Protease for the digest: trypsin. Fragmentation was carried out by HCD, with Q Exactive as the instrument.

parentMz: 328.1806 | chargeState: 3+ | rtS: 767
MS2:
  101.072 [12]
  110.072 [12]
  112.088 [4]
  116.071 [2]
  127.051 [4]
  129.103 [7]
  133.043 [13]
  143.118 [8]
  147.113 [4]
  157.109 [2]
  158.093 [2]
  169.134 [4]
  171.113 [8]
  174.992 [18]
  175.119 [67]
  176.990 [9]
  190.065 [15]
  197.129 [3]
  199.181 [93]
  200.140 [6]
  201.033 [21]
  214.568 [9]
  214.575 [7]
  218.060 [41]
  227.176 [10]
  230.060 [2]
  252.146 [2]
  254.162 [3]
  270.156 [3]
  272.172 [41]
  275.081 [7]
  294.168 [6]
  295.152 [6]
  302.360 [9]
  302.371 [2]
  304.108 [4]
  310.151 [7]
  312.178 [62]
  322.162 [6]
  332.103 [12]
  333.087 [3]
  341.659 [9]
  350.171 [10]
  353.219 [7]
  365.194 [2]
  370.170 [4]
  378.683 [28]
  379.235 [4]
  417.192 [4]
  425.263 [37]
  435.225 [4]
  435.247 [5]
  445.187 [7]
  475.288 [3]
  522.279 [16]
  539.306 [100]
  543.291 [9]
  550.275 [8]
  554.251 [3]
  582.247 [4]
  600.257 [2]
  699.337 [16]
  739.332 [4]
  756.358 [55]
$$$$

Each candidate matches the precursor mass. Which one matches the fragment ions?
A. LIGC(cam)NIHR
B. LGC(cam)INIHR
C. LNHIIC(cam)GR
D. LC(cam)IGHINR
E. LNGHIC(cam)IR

A (LIGC(cam)NIHR).

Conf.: 0.99
Peak assignments: 175.119 is y(1) +R, 312.178 is y(2) +H, 425.263 is y(3) +I, 539.306 is y(4) +N, 270.156 is y(4)++, 699.337 is y(5) +C(cam), 350.171 is y(5)++, 756.358 is y(6) +G, 378.683 is y(6)++, 435.225 is y(7)++ +I, 227.176 is b(2) +LI, 157.109 is y(1)-H2O, 158.093 is y(1)-NH3, 294.168 is y(2)-H2O, 295.152 is y(2)-NH3, 522.279 is y(4)-NH3, 341.659 is y(5)-NH3++, 739.332 is y(6)-NH3, 370.170 is y(6)-NH3++, 199.181 is a(2), 143.118 is int. IG-CO, 171.113 is int. IG, 190.065 is int. GC(cam)-CO, 218.060 is int. GC(cam), 275.081 is int. C(cam)N, 332.103 is int. GC(cam)N, 365.194 is int. NIH, 445.187 is int. IGC(cam)N, 110.072 is imm(H), 112.088 is imm(R-NH3), 133.043 is imm(C(cam))